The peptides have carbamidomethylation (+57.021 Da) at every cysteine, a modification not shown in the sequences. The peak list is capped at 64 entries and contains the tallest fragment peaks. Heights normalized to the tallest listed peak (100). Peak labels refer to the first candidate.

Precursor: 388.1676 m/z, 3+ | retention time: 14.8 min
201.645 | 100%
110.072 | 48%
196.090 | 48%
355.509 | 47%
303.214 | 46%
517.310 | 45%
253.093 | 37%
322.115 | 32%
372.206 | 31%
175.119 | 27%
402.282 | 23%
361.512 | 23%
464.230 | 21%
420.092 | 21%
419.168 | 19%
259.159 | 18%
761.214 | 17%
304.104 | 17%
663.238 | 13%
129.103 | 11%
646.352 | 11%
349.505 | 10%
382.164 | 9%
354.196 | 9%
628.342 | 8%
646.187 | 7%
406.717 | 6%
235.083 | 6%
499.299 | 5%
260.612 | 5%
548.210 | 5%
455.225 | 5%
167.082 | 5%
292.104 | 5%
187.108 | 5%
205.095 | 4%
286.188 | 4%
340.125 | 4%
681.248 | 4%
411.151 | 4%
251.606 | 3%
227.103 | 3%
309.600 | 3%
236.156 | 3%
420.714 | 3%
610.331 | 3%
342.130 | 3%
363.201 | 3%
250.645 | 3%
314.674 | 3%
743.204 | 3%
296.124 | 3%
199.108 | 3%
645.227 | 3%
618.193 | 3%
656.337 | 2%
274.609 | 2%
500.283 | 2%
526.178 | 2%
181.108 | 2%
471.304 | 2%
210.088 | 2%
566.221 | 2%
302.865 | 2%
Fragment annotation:
110.07 immonium H
175.12 y1
199.11 int PE-CO
201.65 y3++
210.09 b4-H3PO4++
227.10 int PE
235.08 b2-H2O
250.65 y4-NH3++
253.09 b2
259.16 y4++
274.61 b5-H3PO4++
286.19 y2-NH3
303.21 y2
314.67 y5-H2O++
322.12 b3-H3PO4
342.13 int PED
355.51 prec-H3PO4+++
363.20 y6-H2O++
372.21 y6++
382.16 prec-H2O+++
402.28 y3
406.72 y7-H3PO4++
419.17 b4-H3PO4
420.09 b3
464.23 y8-H3PO4++
499.30 y4-H2O
500.28 y4-NH3
517.31 y4
548.21 b5-H3PO4
618.19 a5
628.34 y5-H2O
646.19 b5
646.35 y5
663.24 b6-H3PO4
743.20 b6-H2O
761.21 b6
Possible sequences:
* HDS(ph)PEDVKR, confident
Mods: phosphorylation on S3
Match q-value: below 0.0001
Protein match: Stress-induced-phosphoprotein 1 (STIP1, P31948)
Neutral mass: 1161.481 Da
Stretches of unproven order: H1-D2

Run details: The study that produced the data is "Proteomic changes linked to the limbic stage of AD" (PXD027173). Sample species: Homo sapiens. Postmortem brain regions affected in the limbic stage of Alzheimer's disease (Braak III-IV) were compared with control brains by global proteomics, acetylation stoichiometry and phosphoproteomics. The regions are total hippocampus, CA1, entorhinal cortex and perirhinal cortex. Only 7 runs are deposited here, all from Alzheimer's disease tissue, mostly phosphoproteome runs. Conditions of this sample: material: brain tissue, entorhinal cortex; clinical group: Alzheimer's disease (Braak stage III-IV); extract: Fe(III)-IMAC phosphopeptide enrichment. The proteins underwent trypsin digestion. Instrument: Q Exactive HF, HCD.